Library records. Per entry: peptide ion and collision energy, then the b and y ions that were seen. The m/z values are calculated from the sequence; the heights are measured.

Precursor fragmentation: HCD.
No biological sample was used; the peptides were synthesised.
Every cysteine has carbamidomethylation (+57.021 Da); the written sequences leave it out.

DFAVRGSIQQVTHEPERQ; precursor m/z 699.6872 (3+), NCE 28
[147.076,100] [y1]  [263.103,24] [b2]  [303.178,7] [y2]  [334.140,9] [b3]  [398.191,24] [y6++]
[448.715,20] [y7++]  [487.756,11] [b9++]  [498.249,9] [y8++]  [529.273,54] [y4]  [551.786,19] [b10++]
[562.278,4] [y9++]  [589.309,5] [b5]  [601.320,10] [b11++]  [626.307,9] [y10++]  [646.331,6] [b6]
[651.844,15] [b12++]  [658.315,31] [y5]  [720.373,13] [b13++]  [733.363,6] [b7]  [754.876,6] [y13++]
[784.894,35] [b14++]  [795.374,35] [y6]  [833.421,6] [b15++]  [846.447,19] [b8]  [896.422,37] [y7]
[974.505,22] [b9]  [995.490,9] [y8]  [1102.564,15] [b10]  [1201.632,11] [b11]

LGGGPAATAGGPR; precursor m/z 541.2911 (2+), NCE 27
[171.113,16] [b2]  [175.119,3] [y1]  [228.134,11] [b3]  [272.172,4] [y2]  [285.156,27] [b4]
[329.193,6] [y3]  [382.208,3] [b5]  [386.215,21] [y4]  [399.217,100] [y9++]  [427.728,27] [y10++]
[453.246,10] [b6]  [456.238,26] [y11++]  [457.252,32] [y5]  [484.749,36] [y12++]  [524.283,18] [b7]
[558.299,79] [y6]  [625.330,5] [b8]  [629.337,56] [y7]  [696.367,4] [b9]  [700.374,21] [y8]
[797.426,59] [y9]  [854.448,11] [y10]  [911.469,18] [y11]  [968.491,30] [y12]

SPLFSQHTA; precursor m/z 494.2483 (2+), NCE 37
[185.092,100] [b2]  [191.103,16] [y2]  [298.176,34] [b3]  [328.162,68] [y3]  [456.220,10] [y4]
[543.252,29] [y5]  [690.321,54] [y6]  [803.405,22] [y7]

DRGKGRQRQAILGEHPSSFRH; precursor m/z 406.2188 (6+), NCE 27
[156.077,35] [y1]  [244.126,24] [y6+++]  [272.135,2] [b2]  [273.643,1] [y4++]  [289.812,3] [y7+++]
[312.178,3] [y2]  [317.159,7] [y5++]  [318.850,2] [b8+++]  [361.536,1] [b9+++]  [365.685,37] [y6++]
[385.215,6] [b10+++]  [422.909,8] [b11+++]  [434.215,2] [y7++]  [459.246,5] [y3]  [479.611,13] [b13+++]
[522.625,100] [b14+++]  [527.247,4] [y9++]  [546.278,12] [y4]  [568.312,15] [b15+++]  [583.789,2] [y10++]
[633.310,18] [y5]  [633.861,2] [b11++]  [730.363,4] [y6]  [783.435,3] [b14++]

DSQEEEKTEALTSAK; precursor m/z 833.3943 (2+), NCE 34
[147.113,84] [y1]  [203.066,33] [b2]  [218.150,60] [y2]  [305.182,100] [y3]  [331.125,33] [b3]
[406.230,84] [y4]  [460.167,39] [b4]  [519.314,36] [y5]  [574.241,6] [b10++]  [589.210,21] [b5]
[590.351,45] [y6]  [603.814,6] [y11++]  [718.253,18] [b6]  [719.393,37] [y7]  [775.881,19] [y14++]
[820.441,89] [y8]  [947.395,17] [b8]  [948.536,58] [y9]  [1076.438,7] [b9]  [1077.579,42] [y10]
[1147.475,29] [b10]  [1206.621,43] [y11]  [1335.664,27] [y12]

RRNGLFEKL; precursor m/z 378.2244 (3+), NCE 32
[132.102,49] [y1]  [157.108,4] [b2++]  [214.130,4] [b3++]  [242.641,22] [b4++]  [260.197,13] [y2]
[299.183,40] [b5++]  [313.210,3] [b2]  [372.717,54] [b6++]  [437.238,100] [b7++]  [484.274,6] [b4]
[501.286,54] [b8++]  [536.308,4] [y4]  [597.358,14] [b5]  [744.426,6] [b6]

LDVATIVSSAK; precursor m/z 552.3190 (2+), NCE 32
[147.113,37] [y1]  [218.150,11] [y2]  [229.118,84] [b2]  [305.182,11] [y3]  [328.187,38] [b3]
[392.214,23] [y4]  [491.282,36] [y5]  [500.271,9] [b5]  [604.366,30] [y6]  [705.414,75] [y7]
[776.451,100] [y8]  [875.520,71] [y9]  [990.547,35] [y10]

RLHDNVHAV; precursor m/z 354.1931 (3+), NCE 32
[118.086,23] [y1]  [189.123,14] [y2]  [204.129,24] [b3++]  [261.643,35] [b4++]  [270.192,37] [b2]
[318.664,100] [b5++]  [326.182,14] [y3]  [368.198,13] [b6++]  [407.251,16] [b3]  [425.251,1] [y4]
[436.728,4] [b7++]  [522.278,39] [b4]  [539.294,3] [y5]  [636.321,74] [b5]  [654.321,3] [y6]
[735.390,48] [b6]

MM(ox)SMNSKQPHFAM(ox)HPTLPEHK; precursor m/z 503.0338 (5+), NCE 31
[147.113,75] [y1]  [255.637,10] [y4++]  [279.083,32] [b2]  [284.172,61] [y2]  [366.115,27] [b3]
[396.837,10] [b10+++]  [411.229,100] [y7++]  [413.214,8] [y3]  [510.267,100] [y4]  [553.277,9] [y9++]
[588.795,8] [y10++]  [594.752,8] [b10++]  [623.351,46] [y5]  [634.321,12] [y16+++]  [662.329,19] [y11++]
[672.335,23] [y17+++]  [700.316,8] [b18+++]  [716.016,9] [y18+++]  [724.399,39] [y6]  [777.322,12] [b13++]
[779.385,22] [y13++]  [821.452,36] [y7]  [843.414,8] [y14++]

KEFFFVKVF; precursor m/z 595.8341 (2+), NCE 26
[166.086,19] [y1]  [258.145,6] [b2]  [265.155,40] [y2]  [393.250,19] [y3]  [405.213,11] [b3]
[463.760,5] [b7++]  [492.318,8] [y4]  [513.295,100] [b8++]  [552.282,5] [b4]  [639.386,14] [y5]
[699.350,7] [b5]  [786.455,10] [y6]  [798.419,48] [b6]  [926.513,49] [b7]  [933.523,34] [y7]
[1025.582,5] [b8]  [1062.566,36] [y8]

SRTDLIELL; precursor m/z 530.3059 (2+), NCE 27
[132.102,15] [y1]  [244.140,1] [b2]  [245.186,19] [y2]  [343.695,2] [b6++]  [374.229,1] [y3]
[408.217,7] [b7++]  [460.215,3] [b4]  [464.759,2] [b8++]  [573.299,16] [b5]  [686.383,27] [b6]
[815.426,100] [b7]  [928.510,27] [b8]

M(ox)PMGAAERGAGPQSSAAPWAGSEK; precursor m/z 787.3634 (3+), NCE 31
[147.113,20] [y1]  [245.095,41] [b2]  [276.155,11] [y2]  [363.187,14] [y3]  [376.136,23] [b3]
[387.693,18] [y7++]  [420.209,35] [y4]  [433.157,4] [b4]  [491.246,40] [y5]  [504.194,3] [b5]
[658.318,3] [y13++]  [677.325,12] [y6]  [774.378,100] [y7]  [793.856,8] [b17++]  [828.908,4] [y17++]
[842.383,4] [b18++]  [845.415,24] [y8]  [893.429,7] [y18++]  [916.452,19] [y9]  [928.948,16] [y19++]
[964.466,15] [y20++]  [988.434,6] [b10]  [992.977,89] [y21++]  [1003.484,17] [y10]  [1045.455,7] [b11]
[1058.497,37] [y22++]  [1090.516,26] [y11]  [1107.024,19] [y23++]